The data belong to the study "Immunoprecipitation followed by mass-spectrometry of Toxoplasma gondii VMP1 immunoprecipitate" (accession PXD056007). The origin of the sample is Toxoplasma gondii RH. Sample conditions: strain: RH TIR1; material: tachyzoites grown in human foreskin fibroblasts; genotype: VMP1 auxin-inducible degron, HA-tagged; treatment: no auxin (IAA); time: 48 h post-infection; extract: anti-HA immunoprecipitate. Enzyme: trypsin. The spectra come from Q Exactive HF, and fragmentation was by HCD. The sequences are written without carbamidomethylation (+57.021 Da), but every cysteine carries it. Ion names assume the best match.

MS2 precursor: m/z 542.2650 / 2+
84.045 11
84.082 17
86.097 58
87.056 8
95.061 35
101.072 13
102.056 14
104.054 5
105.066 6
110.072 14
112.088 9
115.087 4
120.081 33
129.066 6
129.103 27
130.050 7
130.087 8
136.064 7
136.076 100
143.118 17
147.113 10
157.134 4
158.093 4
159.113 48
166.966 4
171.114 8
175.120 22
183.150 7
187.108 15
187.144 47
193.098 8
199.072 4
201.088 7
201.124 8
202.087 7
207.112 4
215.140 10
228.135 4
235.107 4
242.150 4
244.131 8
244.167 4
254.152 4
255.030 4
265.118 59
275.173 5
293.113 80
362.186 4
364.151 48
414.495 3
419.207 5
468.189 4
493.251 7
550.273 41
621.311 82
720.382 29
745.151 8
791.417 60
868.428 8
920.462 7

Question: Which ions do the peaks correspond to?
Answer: 175.120 -> y1 +R | 493.251 -> y5 | 550.273 -> y6 +G | 621.311 -> y7 +A | 720.382 -> y8 +V | 791.417 -> y9 +A | 920.462 -> y10 +E | 293.113 -> b2 +YE | 364.151 -> b3 +A | 158.093 -> y1-NH3 | 362.186 -> y3-NH3 | 419.207 -> y4-NH3 | 265.118 -> a2 | 101.072 -> internal AG-CO | 129.066 -> internal AG | 143.118 -> internal AV-CO | 171.114 -> internal AV | 201.088 -> internal EA | 228.135 -> internal VAG | 242.150 -> internal AVA | 84.045 -> Imm-E-H2O | 102.056 -> Imm-E | 112.088 -> Imm-R-NH3 | 120.081 -> Imm-F | 136.076 -> Imm-Y

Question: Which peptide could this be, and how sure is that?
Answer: YEAVAGGGGFR - 0.99

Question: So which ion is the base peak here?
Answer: m/z 136.076 represents Imm-Y, namely the immonium ion of tyrosine.

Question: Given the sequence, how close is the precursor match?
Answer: Calculated m/z: 542.2645; error: +0.9 ppm.

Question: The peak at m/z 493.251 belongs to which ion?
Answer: Peak at m/z 493.251, assigned y5: the last 5 residues (GGGFR), charge 1+.